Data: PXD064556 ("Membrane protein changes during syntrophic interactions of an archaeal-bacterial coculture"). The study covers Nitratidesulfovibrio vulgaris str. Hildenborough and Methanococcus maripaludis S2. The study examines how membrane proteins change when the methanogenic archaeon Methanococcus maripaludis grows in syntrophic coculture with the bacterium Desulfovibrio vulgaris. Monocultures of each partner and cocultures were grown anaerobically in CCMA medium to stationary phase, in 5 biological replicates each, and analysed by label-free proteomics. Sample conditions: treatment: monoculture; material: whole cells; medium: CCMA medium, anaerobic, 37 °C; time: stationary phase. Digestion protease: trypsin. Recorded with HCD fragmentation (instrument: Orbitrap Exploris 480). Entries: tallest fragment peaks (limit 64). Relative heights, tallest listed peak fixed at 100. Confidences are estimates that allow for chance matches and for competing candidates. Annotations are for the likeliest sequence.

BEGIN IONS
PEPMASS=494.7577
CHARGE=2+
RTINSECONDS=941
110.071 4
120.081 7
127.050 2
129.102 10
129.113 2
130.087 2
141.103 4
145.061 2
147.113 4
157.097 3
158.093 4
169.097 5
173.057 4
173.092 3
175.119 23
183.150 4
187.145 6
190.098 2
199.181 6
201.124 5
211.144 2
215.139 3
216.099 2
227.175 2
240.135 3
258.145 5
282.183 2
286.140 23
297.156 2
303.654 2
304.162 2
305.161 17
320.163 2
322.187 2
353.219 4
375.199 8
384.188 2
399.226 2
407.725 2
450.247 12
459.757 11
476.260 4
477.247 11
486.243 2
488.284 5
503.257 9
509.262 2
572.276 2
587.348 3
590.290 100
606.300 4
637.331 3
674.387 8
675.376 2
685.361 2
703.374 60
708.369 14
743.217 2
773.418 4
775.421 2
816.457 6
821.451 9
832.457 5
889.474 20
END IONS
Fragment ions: y1 at 175.119; y2 at 304.162; y3 at 375.199; y4 at 503.257; y5 at 590.290; y6 at 703.374; y7 at 816.457; b2 at 173.057; b3 at 286.140; b4 at 399.226; y1-NH3 at 158.093; y5-H2O at 572.276; a2 at 145.061; a3 at 258.145; prec-NH3++ at 486.243; internal II-CO at 199.181; internal IS at 201.124; internal SQ at 216.099; internal II at 227.175; immonium R at 129.113
ID: GDIISQAER [99%]
Formula: C40H69N13O16 | Theoretical neutral mass: 987.4985 Da | Error: +2.3 ppm | Bonds covered: 7 of 8 | From protein: ATP binding putative nickel incorporation protein (MMP0271, Q6M0J9) | Species: Methanococcus maripaludis
Probable co-eluting peptide: APIAQFSQK (2+), giving y1 at 147.113; b2 at 169.097; b3 at 282.183; b4 at 353.219; y5 at 637.331; y6 at 708.369; y7 at 821.451